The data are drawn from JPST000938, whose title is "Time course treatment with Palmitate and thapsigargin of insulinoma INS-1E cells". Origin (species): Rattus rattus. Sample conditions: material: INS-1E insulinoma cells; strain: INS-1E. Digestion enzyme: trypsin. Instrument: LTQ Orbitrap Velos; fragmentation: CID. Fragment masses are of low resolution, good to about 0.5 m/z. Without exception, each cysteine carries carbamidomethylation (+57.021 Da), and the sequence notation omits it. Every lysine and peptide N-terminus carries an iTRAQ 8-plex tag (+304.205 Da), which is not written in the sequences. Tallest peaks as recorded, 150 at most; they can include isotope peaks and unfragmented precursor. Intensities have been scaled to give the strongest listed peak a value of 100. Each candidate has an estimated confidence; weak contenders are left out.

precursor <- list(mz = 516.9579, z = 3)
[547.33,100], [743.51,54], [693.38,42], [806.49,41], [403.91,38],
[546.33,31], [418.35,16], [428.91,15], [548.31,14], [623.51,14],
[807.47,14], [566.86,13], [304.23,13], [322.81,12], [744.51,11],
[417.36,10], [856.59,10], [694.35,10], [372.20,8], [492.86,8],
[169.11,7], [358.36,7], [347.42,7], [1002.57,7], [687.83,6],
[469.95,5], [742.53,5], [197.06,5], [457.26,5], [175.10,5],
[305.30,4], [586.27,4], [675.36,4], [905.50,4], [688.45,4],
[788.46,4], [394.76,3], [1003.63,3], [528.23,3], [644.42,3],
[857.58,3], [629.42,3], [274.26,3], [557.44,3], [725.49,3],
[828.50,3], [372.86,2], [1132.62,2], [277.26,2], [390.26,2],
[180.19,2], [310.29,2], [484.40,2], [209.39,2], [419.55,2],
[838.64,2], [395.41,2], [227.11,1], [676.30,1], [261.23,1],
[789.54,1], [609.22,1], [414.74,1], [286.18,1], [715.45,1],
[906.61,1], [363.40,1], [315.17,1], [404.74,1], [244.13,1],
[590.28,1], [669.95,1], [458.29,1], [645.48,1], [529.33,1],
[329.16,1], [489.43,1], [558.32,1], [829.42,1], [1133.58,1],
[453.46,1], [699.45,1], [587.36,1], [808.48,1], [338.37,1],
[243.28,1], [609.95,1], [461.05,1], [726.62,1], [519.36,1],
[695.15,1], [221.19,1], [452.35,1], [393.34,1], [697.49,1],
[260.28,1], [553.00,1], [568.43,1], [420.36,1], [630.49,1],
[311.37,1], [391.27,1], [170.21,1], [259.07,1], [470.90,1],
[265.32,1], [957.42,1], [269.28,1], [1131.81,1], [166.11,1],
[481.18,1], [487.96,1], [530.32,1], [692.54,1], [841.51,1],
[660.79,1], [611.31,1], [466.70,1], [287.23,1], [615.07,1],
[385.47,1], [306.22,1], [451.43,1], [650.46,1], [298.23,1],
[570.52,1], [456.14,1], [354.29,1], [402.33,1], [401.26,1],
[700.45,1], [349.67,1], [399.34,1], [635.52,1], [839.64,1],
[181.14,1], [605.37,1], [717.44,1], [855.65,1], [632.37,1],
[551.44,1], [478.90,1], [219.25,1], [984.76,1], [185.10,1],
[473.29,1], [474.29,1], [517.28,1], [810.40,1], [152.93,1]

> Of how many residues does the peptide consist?
Peptide length = 10 residues.

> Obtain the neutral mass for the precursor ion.
That works out to 1547.852 Da: (m/z − 1.00728) × 3.

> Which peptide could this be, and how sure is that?
LEPVIM(ox)ELER [99%]

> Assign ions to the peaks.
175.10 is y_1; 304.23 is y_2; 417.36 is y_3; 546.33 is y_4; 693.38 is y_5; 347.42 is y_5^2; 806.49 is y_6; 403.91 is y_6^2; 905.50 is y_7; 1002.57 is y_8; 418.35 is b_1; 547.33 is b_2; 644.42 is b_3; 322.81 is b_3^2; 743.51 is b_4; 856.59 is b_5; 428.91 is b_5^2; 1003.63 is b_6; 1132.62 is b_7; 623.51 is b_8^2; 687.83 is b_9^2; 528.23 is y_4-H2O; 675.36 is y_5-H2O; 788.46 is y_6-H2O; 394.76 is y_6-H2O^2; 557.44 is y_9-H2O^2; 725.49 is b_4-H2O; 390.26 is a_1; 529.33 is y_4-H2O isotope; 548.31 is b_2 isotope; 645.48 is b_3 isotope; 676.30 is y_5-H2O isotope; 694.35 is y_5 isotope; 726.62 is b_4-H2O isotope; 744.51 is b_4 isotope; 789.54 is y_6-H2O isotope; 807.47 is y_6 isotope; 857.58 is b_5 isotope; 906.61 is y_7 isotope; 1133.58 is b_7 isotope

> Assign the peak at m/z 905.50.
Assignment for m/z 905.50: y_7, i.e. the last 7 residues (VIMELER), charge 1+.